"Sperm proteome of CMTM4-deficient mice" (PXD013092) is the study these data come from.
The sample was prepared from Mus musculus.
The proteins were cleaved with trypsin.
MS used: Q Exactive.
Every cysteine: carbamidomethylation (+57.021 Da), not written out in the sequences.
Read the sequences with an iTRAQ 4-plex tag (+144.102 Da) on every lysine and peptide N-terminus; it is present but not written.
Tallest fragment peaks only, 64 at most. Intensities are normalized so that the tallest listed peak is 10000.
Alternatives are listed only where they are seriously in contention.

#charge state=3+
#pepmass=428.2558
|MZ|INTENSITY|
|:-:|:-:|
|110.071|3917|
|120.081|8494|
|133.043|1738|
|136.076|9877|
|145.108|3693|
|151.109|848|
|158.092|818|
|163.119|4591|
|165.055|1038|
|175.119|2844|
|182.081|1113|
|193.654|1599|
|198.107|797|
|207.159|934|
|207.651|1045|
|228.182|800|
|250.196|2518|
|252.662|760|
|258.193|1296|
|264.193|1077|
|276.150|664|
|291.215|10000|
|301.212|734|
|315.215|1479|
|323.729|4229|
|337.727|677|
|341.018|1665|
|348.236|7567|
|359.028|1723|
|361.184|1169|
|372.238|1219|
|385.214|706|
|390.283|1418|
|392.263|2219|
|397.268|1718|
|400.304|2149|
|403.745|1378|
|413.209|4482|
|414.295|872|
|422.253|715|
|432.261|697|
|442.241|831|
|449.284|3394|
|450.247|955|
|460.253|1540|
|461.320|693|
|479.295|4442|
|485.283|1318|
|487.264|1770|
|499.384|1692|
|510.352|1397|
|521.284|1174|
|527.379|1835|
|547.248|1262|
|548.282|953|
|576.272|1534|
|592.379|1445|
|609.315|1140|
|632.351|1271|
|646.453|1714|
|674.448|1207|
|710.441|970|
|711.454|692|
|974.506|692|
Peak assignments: 120.081: imm F, 133.043: imm C(cam), 145.108: cleaved tag, 151.109: b1 2+, 207.651: b2 2+, 264.193: b3 2+, 291.215: y1, 301.212: b1, 337.727: b4 2+, 348.236: y2, 397.268: b2-NH3, 414.295: b2, 422.253: precursor-H2O 3+, 432.261: y3-NH3, 449.284: y3, 499.384: a3, 510.352: b3-NH3, 527.379: b3, 609.315: y4, 646.453: a4, 674.448: b4
Possible sequences:
#1 RLLFCTGK [50%]
#2 RLIFCTGK [50%]
Mass alone cannot separate the I and L versions.
Measured neutral mass: 1281.746 Da